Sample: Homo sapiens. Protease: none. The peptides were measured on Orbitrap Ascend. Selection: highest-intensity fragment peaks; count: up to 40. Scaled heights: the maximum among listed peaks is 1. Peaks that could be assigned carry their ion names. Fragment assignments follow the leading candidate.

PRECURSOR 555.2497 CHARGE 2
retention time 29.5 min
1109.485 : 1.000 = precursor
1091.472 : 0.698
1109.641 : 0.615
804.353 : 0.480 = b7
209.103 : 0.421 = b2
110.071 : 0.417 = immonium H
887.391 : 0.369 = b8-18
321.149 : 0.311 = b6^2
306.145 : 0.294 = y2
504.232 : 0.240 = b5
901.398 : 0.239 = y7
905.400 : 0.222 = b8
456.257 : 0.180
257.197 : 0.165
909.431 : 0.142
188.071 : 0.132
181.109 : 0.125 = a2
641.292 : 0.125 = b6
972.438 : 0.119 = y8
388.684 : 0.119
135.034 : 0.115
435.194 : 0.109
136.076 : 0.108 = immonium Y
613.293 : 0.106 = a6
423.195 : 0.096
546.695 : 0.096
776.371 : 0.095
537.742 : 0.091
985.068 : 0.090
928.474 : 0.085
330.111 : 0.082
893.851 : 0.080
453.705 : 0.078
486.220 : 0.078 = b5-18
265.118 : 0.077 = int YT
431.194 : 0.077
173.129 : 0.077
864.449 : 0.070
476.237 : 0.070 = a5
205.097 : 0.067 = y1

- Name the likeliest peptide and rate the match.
  HATGHHYTW, very high, 99%

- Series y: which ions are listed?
  y1, y2, y7 and y8.

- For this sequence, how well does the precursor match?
  Expected m/z 555.2492; deviation +0.9 ppm.

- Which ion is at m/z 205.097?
  The signal at m/z 205.097 corresponds to y1, namely the last residue (W), charge 1+.